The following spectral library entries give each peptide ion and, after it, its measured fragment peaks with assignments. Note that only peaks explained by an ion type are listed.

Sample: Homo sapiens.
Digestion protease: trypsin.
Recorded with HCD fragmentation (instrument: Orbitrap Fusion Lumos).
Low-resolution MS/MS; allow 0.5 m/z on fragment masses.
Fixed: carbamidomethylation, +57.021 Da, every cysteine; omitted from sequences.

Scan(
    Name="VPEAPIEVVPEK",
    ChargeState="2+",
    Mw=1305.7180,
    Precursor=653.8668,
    mz=np.array([169.04, 197.01, 298.13, 326.19, 373.17, 374.23, 397.14, 571.19, 604.43, 736.30, 835.39, 910.55, 911.43, 981.56, 1110.63, 1111.51]),
    intensity=np.array([191, 169, 559, 126, 726, 129, 197, 153, 999, 124, 164, 567, 400, 236, 226, 119]),
    ion=["a2", "b2", "a3", "b3", "y3", "y3 13C", "b4", "y5", "y11 2+", "b7", "b8", "y8", "y8 13C", "y9", "y10", "y10 13C"]
)
Probability correct: 99%

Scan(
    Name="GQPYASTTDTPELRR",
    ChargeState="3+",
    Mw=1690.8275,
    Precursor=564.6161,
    mz=np.array([169.09, 175.16, 186.07, 386.40, 444.27, 545.07, 588.52, 623.81, 705.67, 754.10, 771.44]),
    intensity=np.array([126, 37, 141, 179, 31, 33, 130, 221, 279, 999, 55]),
    ion=["b2-NH3", "y1", "b2", "y6 2+", "y3", "y9 2+", "y10 2+", "y11 2+", "y12 2+", "y13 2+", "y6"]
)
Probability correct: 99%

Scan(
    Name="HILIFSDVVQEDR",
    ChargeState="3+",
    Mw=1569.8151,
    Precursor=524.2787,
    mz=np.array([175.12, 223.16, 251.14, 274.10, 290.09, 323.70, 346.16, 356.01, 364.15, 419.18, 449.31, 477.34, 478.23, 529.20, 530.24, 547.22, 548.25, 624.35, 625.36, 646.26, 647.28, 745.35, 746.50, 808.41, 826.46, 827.44, 860.36, 925.50, 926.49, 947.47]),
    intensity=np.array([227, 159, 268, 78, 191, 118, 120, 100, 271, 331, 92, 545, 167, 103, 226, 999, 286, 186, 77, 953, 270, 138, 66, 87, 869, 362, 128, 302, 164, 82]),
    ion=["y1", "a2", "b2", "y4 2+", "y2", "y5 2+", "b3-H2O", "b6 2+", "b3 or y6-H2O 2+", "y3", "a4", "b4", "b4 13C", "y4-H2O", "y4-NH3", "y4", "y4 13C", "b5", "b5 13C", "y5", "y5 13C", "y6", "y6 13C", "b7-H2O", "b7", "b7 13C", "y7", "b8", "b8 13C", "y8"]
)
Probability correct: 99%